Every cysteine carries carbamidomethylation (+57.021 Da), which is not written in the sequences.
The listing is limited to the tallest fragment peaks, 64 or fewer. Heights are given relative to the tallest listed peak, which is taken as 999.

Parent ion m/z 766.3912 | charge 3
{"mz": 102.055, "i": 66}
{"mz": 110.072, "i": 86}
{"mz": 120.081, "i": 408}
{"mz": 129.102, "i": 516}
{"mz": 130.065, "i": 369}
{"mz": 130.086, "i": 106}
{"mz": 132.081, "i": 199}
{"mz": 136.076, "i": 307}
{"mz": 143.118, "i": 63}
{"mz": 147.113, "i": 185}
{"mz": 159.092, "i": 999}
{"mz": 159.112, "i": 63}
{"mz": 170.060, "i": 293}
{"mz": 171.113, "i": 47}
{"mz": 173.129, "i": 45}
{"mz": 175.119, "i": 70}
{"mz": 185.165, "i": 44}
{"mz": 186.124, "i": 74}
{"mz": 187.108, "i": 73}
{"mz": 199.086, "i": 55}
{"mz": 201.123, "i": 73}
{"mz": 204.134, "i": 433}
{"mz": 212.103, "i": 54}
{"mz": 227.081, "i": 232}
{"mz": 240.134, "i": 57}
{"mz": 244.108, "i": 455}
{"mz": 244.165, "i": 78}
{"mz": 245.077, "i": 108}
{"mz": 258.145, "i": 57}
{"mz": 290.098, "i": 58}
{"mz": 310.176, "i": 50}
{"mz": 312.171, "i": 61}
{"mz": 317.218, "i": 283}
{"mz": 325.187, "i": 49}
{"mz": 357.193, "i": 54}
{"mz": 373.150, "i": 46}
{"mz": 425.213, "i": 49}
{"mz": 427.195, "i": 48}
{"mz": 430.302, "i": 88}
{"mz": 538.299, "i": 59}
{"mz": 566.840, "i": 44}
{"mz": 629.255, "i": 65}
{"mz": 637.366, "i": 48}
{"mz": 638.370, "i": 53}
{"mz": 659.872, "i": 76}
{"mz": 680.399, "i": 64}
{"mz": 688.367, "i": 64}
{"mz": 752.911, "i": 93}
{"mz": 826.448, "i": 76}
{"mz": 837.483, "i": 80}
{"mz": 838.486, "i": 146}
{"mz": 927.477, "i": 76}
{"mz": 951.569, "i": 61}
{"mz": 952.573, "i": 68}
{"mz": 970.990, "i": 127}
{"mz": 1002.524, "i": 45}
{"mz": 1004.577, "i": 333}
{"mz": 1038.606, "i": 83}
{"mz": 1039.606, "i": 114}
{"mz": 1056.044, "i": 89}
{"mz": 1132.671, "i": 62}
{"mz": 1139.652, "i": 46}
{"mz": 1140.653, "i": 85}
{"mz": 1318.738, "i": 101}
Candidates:
- WGLSSDFWGEKPNLSYIIGK: 0.99
Formula: C109H157N25O30
Monoisotopic mass: 2296.1528 Da
Intensity explained: 69%
Protein's organism: Homo sapiens
Cleavage: one end was not made by the enzyme
Order not fixed by the main ion series: S5-D6, G9-E10, P12-L14, S15-Y16
Annotated peaks:
imm(W) 159.092
y(1)-H2O+ 129.102
b(2)+ 244.108
y(2)+ 204.134
imm(F) 120.081
y(9)+ 1004.577
imm(Y) 136.076
y(3)+ 317.218
y(1)+ 147.113
y(17)++ 970.990
y(1)-NH3+ 130.086
y(12)+ 1318.738
y(13)++ 752.911
y(19)++ 1056.044
y(4)+ 430.302
y(12)++ 659.872
y(14)++ 826.448
y(16)++ 927.477
y(2)-H2O+ 186.124
y(2)-NH3+ 187.108
internal LS 201.123
imm(E) 102.055
y(6)+ 680.399
internal PNLSYI 688.367
internal GL-CO 143.118
y(3)++ 159.112
y(10)+ 1132.671
internal SSD 290.098
internal EK 258.145
internal EK-H2O 240.134
b(3)+ 357.193
internal PN 212.103
internal PNL 325.187
internal GL 171.113
internal WGE 373.150
internal LS-CO 173.129
y(10)++ 566.840

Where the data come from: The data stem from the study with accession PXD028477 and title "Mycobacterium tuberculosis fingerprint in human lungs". Organisms in this study: Homo sapiens and Mycobacterium tuberculosis H37Rv. enzyme=trypsin. Instrument | Q Exactive HF-X.